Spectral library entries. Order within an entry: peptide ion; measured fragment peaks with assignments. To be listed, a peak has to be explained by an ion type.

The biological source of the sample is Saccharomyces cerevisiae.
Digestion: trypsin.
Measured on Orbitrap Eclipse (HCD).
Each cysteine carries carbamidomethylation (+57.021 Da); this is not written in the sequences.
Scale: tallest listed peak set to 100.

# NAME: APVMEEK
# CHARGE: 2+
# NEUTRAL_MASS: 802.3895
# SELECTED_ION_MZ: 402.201
#m/z  Intensität %  Zuordnung
169.097  17  b2
250.154  2  b3-H2O
258.144  31  y2-H2O
268.165  5  b3
276.155  37  y2
328.170  8  internal PVM
360.158  6  internal VME
366.683  82  y6++
387.186  24  y3-H2O
390.132  13  internal MEE
405.198  16  y3
457.211  14  internal PVME
489.200  4  internal VMEE
518.225  3  y4-H2O
536.237  100  y4
586.254  5  internal PVMEE
617.296  3  y5-H2O
635.305  99  y5
714.344  2  y6-H2O
732.357  29  y6
//
Estimated probability: 98%

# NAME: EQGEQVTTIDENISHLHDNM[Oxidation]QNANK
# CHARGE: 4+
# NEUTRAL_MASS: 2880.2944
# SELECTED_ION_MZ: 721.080
#m/z  Intensität %  Zuordnung
240.097  60  b2-H2O
241.080  12  b2-NH3
258.108  18  b2
261.156  12  y2
279.137  73  y5-NH3++
297.119  28  b3-H2O
315.129  47  b3
426.163  30  b4-H2O
554.219  19  b5-H2O
653.291  13  b6-H2O
670.313  24  y17+++
703.986  25  y18+++
712.830  37  y12++
737.673  18  y19+++
738.009  37  y19+++ isotope
754.332  15  b7-H2O
769.365  15  y13++
826.389  30  y14++
890.905  44  y15++
916.424  22  y16-CH4SO++
939.912  14  y16-NH3++
940.410  20  y16-NH3++ isotope
948.422  100  y16++
996.440  14  y17-NH3++
1004.966  64  y17++
1055.486  60  y18++
1087.475  16  y9
1097.494  12  y19-NH3++
1106.012  57  y19++
//
Estimated probability: 99%

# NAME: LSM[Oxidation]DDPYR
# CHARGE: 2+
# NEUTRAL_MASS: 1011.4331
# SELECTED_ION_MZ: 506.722
#m/z  Intensität %  Zuordnung
158.092  34  y1-NH3
173.127  18  a2
175.118  23  y1
201.123  11  b2
338.184  6  y2
374.666  15  y6-CH4SO++
406.663  9  y6++
418.183  17  y7-CH4SO++
435.234  100  y3
450.180  14  y7++
465.127  5  internal SM[Oxidation]DD
550.261  21  y4
665.287  52  y5
748.325  22  y6-CH4SO
812.320  35  y6
835.350  26  y7-CH4SO
881.347  10  y7-H2O
899.356  82  y7
//
Estimated probability: 99%